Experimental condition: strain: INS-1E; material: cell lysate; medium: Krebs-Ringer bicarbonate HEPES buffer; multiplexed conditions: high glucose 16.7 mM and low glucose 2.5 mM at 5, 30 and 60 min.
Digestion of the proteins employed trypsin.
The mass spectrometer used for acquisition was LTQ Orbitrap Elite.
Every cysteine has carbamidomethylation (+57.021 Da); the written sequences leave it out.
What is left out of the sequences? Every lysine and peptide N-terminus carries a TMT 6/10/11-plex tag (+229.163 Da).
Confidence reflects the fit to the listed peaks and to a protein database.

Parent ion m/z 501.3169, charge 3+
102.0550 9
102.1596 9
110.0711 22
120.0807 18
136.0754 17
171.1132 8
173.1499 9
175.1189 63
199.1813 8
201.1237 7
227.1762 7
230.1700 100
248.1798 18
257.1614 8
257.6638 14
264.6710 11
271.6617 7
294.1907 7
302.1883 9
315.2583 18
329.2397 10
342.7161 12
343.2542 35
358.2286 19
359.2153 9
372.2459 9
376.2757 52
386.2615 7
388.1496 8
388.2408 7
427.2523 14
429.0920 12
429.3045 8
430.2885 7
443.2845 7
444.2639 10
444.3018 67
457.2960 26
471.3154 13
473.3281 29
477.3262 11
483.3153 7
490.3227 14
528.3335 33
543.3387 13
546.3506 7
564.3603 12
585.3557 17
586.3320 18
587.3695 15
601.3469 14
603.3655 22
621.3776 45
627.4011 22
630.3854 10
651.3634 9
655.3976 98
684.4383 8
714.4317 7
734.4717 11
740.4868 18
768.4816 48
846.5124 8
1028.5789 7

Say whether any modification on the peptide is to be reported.
Nope.

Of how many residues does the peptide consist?
Number of residues: 10.

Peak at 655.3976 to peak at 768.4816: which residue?
Observed difference: 113.0840. Matching residue: leucine or isoleucine (L/I). Residue mass: 113.0841.

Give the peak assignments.
y1+ +K (376.2757), y2+ +T (477.3262), y3+ +S (564.3603), y4+ +G (621.3776), b1+ +Q (358.2286), b4+ +SPL (655.3976), b5+ +L (768.4816), y3-H2O+ (546.3506), y4-H2O+ (603.3655), y4-H2O++ (302.1883), b2-H2O+ (427.2523), a4+ (627.4011), a5+ (740.4868), intact tag (230.1700)

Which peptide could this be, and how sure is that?
QSPLLIGSTK
Conf.: confident, 99%

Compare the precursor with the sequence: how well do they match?
Against the calculated m/z of 501.3167, the error is +0.5 ppm.

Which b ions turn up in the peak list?
b1, b4 and b5.

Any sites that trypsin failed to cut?
Count: 0.

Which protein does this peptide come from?
Fatty acid synthase (Fasn, P12785), residues 317 to 326.